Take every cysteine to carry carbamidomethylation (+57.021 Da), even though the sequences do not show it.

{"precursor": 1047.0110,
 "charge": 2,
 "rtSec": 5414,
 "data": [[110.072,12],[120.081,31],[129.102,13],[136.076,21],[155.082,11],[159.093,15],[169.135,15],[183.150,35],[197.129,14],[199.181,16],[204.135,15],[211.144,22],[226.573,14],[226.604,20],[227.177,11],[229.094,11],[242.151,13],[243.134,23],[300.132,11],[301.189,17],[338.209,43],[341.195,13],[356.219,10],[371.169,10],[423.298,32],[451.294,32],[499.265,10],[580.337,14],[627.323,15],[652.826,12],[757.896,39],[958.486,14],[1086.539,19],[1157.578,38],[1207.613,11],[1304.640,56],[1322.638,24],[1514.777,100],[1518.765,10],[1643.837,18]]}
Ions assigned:
ion	m/z
b2 +GP	155.08
b11	1207.61
b12 +D	1322.64
b14 +PV	1518.77
b12-H2O	1304.64
b12-H2O²⁺	652.83
internal ANN	300.13
internal ANNA	371.17
imm. H	110.07
imm. F	120.08
imm. W	159.09
First choice: GPIENLFDHIADPVANNAW
Conf.: 0.25
Next best: GPIENLFDHLADPVANNAW [0.25]; anything else [0.50]
Mass alone cannot separate the I and L versions.
Measured neutral mass: 2092.007 Da

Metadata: The sample analysed here came from Arabidopsis thaliana. Sample details: strain: Col-0; genotype: wild type; treatment: 15N metabolic labelling. Proteins were digested with trypsin. The measurements used Orbitrap Exploris 240 as the mass spectrometer and HCD for fragmentation.